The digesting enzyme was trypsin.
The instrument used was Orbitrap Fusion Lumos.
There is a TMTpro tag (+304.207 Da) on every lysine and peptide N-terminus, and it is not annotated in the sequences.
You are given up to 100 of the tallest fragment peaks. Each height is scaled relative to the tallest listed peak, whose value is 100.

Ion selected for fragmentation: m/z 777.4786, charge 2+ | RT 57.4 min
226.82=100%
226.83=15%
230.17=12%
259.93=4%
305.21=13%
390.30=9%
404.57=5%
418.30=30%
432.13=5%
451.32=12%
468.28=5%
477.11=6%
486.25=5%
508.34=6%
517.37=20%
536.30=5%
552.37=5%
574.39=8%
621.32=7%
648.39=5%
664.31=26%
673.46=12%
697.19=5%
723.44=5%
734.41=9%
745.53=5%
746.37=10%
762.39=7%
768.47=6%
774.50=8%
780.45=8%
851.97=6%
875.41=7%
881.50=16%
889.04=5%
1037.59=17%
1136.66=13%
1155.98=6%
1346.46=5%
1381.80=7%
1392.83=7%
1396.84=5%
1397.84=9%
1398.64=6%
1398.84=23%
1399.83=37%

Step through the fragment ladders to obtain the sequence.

Precursor m/z = 777.4786, charge = 2+, neutral mass = 1552.943 Da.

y-ion series, C-terminus onward, starting at 19.018 (water plus a proton):
y1 451.32: +432.30 = K(+304.21)
y2 508.34: +57.02 = G
y4 723.44: +215.10 = perhaps N + T, or Q + S (order unknown)
y5 780.45: +57.01 = G
y6 881.50: +101.05 = T
y 1037.59: +156.09 = perhaps R, or G + V (order unknown)
y 1136.66: +99.07 = V
From the end of the y ladder to the whole peptide (MH+): 417.29 = L/I with the terminal +304.21

Reading the b ions from the N-terminus, with a proton (1.007) as the start:
b1 418.30: +417.29 = L/I with the terminal +304.21
b2 517.37: +99.07 = V
b3 574.39: +57.02 = G
b4 673.46: +99.07 = V
b5 774.50: +101.04 = T

Together the steps give LVGVTG<215.10>GK, with each open stretch written as its mass. Any L could be I.

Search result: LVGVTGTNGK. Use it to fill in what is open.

The gap of 215.10 is TN, calculated 215.091.
Peptide mass: 1552.943 Da (calculated).

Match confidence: 99%
Explained peaks: 418.30 is b1, 517.37 is b2, 1037.59 is y8, 881.50 is y6, 305.21 is tag ion, 1136.66 is y9, 451.32 is y1, 673.46 is b4, 390.30 is a1, 780.45 is y5, 574.39 is b3, 774.50 is b5, 768.47 is prec-H2O²⁺, 508.34 is y2, 723.44 is y4